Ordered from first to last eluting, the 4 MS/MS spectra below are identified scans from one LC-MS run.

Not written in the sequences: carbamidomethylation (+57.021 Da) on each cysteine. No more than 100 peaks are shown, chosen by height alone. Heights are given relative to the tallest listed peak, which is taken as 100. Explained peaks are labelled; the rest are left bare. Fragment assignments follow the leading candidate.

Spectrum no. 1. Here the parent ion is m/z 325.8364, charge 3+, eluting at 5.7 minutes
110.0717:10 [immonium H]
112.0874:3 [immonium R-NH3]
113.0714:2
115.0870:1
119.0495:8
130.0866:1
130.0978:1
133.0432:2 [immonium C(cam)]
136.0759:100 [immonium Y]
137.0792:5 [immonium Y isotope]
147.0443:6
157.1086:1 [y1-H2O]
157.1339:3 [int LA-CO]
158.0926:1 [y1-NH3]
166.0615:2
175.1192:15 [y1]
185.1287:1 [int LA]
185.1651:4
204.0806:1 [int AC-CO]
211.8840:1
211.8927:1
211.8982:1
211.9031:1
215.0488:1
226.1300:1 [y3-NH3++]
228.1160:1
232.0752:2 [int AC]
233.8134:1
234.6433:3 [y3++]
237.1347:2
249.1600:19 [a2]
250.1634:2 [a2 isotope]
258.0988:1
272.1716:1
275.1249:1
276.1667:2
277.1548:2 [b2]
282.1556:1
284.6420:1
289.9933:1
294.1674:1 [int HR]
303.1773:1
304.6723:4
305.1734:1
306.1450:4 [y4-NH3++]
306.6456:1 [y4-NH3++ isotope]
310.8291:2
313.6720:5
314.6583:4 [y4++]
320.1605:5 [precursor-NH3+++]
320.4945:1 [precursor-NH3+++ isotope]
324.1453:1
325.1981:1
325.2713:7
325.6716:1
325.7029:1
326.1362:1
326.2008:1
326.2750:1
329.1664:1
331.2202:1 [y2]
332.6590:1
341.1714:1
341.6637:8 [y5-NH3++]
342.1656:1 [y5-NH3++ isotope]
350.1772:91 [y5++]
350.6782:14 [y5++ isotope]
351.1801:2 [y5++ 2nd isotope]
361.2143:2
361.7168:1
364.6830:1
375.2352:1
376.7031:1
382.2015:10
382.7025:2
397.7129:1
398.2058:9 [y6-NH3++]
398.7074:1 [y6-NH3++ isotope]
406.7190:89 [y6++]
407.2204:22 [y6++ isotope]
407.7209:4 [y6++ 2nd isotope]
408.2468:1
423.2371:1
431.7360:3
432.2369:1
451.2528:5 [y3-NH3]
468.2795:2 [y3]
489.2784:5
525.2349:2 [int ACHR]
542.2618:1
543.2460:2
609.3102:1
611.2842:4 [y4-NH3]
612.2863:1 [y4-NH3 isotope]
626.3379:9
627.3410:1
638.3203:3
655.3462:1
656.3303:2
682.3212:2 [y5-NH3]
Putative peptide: YLACHRR
ID confidence: 99%
Monoisotopic mass: 974.4869 Da | Precursor error: +0.5 ppm | Matched intensity: 79% | Residues whose order the peaks leave open: none

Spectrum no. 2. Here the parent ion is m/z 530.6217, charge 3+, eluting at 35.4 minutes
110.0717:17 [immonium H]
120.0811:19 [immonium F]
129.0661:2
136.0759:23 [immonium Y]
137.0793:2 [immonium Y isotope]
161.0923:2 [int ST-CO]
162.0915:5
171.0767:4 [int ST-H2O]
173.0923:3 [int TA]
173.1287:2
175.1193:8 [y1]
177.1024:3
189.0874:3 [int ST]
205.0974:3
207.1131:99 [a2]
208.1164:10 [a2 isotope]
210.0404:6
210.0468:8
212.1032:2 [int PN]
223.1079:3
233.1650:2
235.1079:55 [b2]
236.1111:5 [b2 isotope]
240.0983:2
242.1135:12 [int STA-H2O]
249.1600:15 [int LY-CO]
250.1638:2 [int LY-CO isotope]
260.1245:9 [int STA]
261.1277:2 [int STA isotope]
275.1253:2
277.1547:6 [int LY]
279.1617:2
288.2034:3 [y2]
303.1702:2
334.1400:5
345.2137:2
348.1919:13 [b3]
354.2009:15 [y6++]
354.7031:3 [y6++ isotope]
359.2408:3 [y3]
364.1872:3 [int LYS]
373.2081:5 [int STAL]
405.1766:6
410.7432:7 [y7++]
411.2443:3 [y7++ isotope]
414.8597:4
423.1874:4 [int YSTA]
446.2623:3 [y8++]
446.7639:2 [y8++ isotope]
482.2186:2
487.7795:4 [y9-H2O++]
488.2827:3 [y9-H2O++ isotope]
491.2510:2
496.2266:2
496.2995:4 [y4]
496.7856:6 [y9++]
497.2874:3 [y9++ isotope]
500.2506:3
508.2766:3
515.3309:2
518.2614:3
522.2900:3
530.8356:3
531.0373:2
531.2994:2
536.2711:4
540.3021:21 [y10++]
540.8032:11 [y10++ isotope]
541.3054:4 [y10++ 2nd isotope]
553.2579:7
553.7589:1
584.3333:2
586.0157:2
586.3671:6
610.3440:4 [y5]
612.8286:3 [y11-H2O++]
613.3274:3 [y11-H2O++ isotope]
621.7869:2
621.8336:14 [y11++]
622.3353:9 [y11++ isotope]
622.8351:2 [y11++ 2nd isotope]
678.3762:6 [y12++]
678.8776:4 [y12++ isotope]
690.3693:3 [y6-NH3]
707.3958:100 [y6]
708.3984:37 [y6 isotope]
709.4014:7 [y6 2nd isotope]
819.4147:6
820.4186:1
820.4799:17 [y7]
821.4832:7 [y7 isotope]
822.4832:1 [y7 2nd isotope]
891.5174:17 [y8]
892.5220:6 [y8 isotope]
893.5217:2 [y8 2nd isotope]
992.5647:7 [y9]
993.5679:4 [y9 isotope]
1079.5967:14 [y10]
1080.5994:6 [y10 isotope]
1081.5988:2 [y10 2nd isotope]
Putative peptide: SFLYSTALPNHAIR
ID confidence: 99%
Monoisotopic mass: 1588.8362 Da | Precursor error: +4.5 ppm | Matched intensity: 85% | Residues whose order the peaks leave open: S1-F2

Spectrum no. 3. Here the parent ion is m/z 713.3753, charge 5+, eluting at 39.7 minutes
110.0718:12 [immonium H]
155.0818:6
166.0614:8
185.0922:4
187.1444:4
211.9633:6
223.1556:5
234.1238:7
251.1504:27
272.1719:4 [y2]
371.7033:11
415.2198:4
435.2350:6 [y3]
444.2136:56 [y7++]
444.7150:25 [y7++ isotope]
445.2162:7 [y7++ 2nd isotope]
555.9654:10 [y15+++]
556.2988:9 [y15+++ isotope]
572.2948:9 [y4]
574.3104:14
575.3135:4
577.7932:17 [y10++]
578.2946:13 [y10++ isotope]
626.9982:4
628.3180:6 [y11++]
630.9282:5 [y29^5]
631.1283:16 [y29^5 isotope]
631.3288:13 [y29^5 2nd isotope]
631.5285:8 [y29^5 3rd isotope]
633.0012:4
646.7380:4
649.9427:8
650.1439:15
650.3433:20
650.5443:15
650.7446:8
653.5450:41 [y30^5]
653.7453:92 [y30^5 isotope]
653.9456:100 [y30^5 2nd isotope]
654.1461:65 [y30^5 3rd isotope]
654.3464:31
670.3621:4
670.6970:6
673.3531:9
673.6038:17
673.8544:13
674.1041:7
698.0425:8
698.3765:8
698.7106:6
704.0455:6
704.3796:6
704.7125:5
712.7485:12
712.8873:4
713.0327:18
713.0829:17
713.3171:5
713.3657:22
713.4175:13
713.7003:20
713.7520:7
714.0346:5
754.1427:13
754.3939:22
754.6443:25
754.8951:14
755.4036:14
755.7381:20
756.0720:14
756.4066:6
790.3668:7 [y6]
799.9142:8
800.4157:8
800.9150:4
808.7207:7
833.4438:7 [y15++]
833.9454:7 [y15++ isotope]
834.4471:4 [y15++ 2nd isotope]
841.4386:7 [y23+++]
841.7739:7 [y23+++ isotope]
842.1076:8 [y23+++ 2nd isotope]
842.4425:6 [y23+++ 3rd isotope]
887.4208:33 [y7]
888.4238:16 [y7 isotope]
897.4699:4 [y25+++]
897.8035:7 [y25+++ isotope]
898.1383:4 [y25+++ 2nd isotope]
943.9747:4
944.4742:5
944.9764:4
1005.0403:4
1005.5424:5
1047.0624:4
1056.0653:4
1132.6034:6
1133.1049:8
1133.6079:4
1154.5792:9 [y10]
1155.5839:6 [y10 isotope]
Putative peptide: (ac)-TRLHSVHPASLDGHLPHPSLITPGLPSMHYPR
ID confidence: 90%
Monoisotopic mass: 3561.8416 Da | Precursor error: -0.4 ppm | Matched intensity: 51% | Residues whose order the peaks leave open: T1-R2, H4-H7, P8-A9, S10-H17, P18-I21, P23-L25, S27-M28, P31-R32

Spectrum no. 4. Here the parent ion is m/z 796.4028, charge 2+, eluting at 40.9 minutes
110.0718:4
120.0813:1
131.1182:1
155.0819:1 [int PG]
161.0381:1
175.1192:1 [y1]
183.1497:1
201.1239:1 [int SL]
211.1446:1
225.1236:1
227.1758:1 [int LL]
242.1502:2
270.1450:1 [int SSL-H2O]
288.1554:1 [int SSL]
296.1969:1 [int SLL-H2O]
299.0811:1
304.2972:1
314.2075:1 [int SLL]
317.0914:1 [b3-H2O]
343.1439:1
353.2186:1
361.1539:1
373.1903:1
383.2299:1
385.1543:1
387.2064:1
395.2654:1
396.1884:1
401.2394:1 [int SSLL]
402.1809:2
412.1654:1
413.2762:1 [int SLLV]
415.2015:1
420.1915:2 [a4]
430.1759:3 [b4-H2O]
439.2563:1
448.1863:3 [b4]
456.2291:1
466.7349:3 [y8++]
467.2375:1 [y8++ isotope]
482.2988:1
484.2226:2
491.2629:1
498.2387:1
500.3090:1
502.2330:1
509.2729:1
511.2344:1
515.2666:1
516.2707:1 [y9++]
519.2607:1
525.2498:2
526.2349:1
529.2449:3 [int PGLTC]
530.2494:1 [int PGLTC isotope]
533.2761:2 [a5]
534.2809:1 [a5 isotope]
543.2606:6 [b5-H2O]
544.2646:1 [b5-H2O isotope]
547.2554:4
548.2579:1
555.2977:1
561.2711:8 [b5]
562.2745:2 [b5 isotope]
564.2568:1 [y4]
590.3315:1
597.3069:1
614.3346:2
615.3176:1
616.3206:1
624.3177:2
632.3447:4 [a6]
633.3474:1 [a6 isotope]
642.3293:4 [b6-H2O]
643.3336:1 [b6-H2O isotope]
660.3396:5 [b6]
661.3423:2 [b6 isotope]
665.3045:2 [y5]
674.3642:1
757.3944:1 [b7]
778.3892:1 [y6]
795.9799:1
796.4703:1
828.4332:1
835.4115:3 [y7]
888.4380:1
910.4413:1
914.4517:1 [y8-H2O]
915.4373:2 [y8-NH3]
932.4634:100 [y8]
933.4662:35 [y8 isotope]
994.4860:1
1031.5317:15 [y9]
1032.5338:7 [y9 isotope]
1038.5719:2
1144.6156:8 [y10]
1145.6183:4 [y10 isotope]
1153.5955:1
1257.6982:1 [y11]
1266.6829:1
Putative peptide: CSSLLVPGLTCTQR
ID confidence: 90%
Monoisotopic mass: 1590.7858 Da | Precursor error: +3.3 ppm | Matched intensity: 81% | Residues whose order the peaks leave open: C1-S3, C11-Q13

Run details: The material is from Homo sapiens. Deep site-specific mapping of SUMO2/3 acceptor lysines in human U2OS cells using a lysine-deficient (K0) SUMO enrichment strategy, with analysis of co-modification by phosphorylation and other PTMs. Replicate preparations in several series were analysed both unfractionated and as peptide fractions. The sample: strain: U2OS; material: cells; method: Q Exactive HF; fraction: F6. Fragmentation was done with HCD.